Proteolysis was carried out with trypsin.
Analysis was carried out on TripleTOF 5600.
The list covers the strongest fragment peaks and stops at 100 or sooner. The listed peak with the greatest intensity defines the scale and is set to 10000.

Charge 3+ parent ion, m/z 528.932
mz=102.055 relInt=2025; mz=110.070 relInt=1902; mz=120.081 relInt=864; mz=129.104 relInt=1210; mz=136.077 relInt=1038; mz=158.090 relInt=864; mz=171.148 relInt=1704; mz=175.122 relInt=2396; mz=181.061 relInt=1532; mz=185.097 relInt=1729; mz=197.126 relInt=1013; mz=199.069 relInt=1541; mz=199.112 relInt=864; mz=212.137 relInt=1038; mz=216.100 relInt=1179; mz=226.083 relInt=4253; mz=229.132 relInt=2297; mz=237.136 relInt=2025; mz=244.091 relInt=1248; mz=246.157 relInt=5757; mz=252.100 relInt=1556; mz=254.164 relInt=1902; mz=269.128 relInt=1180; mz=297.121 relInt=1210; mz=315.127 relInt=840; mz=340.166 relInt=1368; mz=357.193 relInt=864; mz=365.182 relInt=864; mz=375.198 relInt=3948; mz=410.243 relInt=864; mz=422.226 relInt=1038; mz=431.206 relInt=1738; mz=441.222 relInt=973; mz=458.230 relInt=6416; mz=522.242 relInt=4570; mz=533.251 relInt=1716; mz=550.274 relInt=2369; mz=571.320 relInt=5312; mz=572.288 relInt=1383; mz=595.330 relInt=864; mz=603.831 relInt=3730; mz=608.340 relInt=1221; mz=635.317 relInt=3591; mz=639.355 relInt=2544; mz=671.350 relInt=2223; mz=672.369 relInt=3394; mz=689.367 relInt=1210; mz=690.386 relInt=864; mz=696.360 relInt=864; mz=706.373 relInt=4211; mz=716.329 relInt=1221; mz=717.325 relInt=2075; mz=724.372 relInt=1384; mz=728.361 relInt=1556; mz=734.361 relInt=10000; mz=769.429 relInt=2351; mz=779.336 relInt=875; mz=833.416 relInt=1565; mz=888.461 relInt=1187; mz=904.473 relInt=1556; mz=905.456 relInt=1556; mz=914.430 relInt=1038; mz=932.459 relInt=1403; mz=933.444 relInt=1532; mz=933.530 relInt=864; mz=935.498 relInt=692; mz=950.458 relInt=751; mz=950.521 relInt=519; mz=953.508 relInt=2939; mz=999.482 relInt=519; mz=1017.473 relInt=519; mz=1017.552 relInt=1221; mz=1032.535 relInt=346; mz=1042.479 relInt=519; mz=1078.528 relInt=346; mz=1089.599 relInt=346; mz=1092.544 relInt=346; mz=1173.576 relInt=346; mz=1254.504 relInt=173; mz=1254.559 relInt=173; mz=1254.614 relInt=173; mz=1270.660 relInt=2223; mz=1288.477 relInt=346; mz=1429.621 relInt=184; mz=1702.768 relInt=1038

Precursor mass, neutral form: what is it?
Taking the proton mass 1.00728 off the m/z and then multiplying by 3 gives 1583.774 Da.

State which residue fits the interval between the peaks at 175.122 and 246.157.
Between the peaks lies a gap of 71.035, matching alanine (A), for which the residue mass is 71.037.

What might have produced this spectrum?
ENAPRPSPTLM[Oxidation]EAR - 99%

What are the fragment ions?
b_7-H2O at 734.361; y_2 at 246.157; y_5-CH4SO at 571.320; y_4 at 522.242; b_2-H2O at 226.083; y_3 at 375.198; y_5 at 635.317; y_6-CH4SO at 672.369; y_9-CH4SO at 953.508; y_12-CH4SO^2 at 639.355; y_1 at 175.122; b_5-H2O at 550.274; y_2-NH3 at 229.132; y_12^2 at 671.350; y_11 at 1270.660; a_1 at 102.055; y_7 at 833.416; y_13^2 at 728.361; b_9-NH3 at 933.444; b_9-H2O at 932.459; b_2 at 244.091; b_3-H2O at 297.121; a_2 at 216.100; y_1-NH3 at 158.090; y_3-H2O at 357.193; b_3 at 315.127; b_9 at 950.458; y_9-H2O at 999.482

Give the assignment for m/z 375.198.
m/z 375.198 is identified as y_3, representing the last 3 residues (EAR), charge 1+.